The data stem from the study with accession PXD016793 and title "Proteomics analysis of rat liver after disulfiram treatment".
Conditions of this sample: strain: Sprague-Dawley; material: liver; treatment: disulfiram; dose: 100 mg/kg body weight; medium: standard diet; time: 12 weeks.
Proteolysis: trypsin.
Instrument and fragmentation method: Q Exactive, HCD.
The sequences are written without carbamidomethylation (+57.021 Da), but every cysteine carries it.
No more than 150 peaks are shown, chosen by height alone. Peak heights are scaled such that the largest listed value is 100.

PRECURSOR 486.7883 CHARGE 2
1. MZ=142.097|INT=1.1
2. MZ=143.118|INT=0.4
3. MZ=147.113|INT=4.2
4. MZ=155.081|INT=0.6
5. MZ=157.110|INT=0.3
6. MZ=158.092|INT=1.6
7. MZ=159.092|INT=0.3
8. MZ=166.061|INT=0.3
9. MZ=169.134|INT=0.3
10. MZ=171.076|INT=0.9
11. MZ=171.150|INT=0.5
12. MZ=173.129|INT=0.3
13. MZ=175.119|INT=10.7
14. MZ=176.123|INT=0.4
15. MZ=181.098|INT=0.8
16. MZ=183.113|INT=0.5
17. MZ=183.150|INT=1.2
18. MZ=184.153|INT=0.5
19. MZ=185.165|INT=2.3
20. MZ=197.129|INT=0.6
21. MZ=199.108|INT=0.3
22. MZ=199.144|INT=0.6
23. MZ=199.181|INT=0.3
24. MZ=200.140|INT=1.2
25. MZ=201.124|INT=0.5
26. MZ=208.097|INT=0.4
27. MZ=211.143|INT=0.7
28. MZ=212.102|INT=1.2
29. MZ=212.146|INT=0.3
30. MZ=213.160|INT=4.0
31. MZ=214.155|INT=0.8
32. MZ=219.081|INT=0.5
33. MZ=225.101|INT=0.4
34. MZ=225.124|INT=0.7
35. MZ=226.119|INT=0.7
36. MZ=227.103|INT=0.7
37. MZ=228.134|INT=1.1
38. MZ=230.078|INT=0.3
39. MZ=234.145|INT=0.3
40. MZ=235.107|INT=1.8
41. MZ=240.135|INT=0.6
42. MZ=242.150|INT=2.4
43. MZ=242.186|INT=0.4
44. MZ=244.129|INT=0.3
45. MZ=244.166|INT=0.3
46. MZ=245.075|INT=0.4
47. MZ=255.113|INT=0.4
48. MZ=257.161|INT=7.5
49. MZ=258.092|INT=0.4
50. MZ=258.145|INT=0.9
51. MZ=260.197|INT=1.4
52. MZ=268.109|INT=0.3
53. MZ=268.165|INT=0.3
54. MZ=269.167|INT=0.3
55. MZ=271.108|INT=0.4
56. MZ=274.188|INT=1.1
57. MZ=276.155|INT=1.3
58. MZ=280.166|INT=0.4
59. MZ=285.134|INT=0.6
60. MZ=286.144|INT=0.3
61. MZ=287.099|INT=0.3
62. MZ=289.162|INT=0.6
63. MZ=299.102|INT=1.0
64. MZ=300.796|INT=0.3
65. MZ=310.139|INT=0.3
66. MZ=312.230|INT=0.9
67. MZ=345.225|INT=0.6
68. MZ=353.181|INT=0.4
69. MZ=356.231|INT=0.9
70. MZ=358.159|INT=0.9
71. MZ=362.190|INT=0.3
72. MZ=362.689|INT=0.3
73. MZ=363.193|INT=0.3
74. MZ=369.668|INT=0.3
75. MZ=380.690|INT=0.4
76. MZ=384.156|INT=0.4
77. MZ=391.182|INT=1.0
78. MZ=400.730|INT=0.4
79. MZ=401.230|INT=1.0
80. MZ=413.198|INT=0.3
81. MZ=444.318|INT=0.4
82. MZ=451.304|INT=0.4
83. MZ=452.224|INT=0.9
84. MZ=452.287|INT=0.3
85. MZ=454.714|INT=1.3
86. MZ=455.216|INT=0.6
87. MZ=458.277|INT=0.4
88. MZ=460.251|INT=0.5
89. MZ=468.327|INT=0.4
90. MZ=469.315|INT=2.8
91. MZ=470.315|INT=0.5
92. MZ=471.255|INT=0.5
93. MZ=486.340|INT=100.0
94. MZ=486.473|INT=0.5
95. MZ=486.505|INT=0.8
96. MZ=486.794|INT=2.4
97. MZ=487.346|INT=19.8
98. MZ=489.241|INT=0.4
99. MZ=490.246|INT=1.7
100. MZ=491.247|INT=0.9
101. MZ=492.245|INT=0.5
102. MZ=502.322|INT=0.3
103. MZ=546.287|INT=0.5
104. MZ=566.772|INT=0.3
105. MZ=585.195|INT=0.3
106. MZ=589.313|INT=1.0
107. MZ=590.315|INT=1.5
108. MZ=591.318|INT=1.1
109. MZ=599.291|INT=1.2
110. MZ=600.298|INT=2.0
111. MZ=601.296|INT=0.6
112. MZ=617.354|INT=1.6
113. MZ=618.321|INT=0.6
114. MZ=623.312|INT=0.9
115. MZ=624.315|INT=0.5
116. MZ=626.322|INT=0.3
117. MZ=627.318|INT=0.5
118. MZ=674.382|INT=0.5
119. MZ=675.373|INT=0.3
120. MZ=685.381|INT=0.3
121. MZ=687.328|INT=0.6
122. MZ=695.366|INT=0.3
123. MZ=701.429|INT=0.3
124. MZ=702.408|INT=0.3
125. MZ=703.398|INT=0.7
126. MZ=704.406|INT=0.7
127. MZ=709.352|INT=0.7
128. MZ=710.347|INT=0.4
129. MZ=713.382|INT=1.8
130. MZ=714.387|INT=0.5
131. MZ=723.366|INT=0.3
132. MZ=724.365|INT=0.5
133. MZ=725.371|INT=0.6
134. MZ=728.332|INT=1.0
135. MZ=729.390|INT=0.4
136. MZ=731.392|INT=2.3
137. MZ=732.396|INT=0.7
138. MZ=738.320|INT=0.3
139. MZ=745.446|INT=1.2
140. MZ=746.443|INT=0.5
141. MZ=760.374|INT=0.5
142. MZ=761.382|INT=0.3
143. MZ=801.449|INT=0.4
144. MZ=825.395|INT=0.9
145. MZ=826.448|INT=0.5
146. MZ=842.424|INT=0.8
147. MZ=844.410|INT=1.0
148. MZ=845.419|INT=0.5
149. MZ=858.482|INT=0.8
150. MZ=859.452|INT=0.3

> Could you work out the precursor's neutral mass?
971.562 Da. Working: subtract the proton mass 1.00728 from the m/z, then multiply by 2.

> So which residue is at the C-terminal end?
Lysine (K).

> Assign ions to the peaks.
[(147.11, "y1"), (260.20, "y2"), (502.32, "y4"), (617.35, "y5"), (745.45, "y6"), (458.28, "y8²⁺"), (228.13, "b3"), (356.23, "b4"), (471.26, "b5"), (600.30, "b6"), (713.38, "b7"), (242.19, "y2-H2O"), (695.37, "b7-H2O"), (200.14, "a3"), (601.30, "b6 isotope"), (714.39, "b7 isotope"), (746.44, "y6 isotope")]

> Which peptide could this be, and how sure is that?
GGLKDELLK [0.99]

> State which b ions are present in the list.
b3, b4, b5, b6 and b7.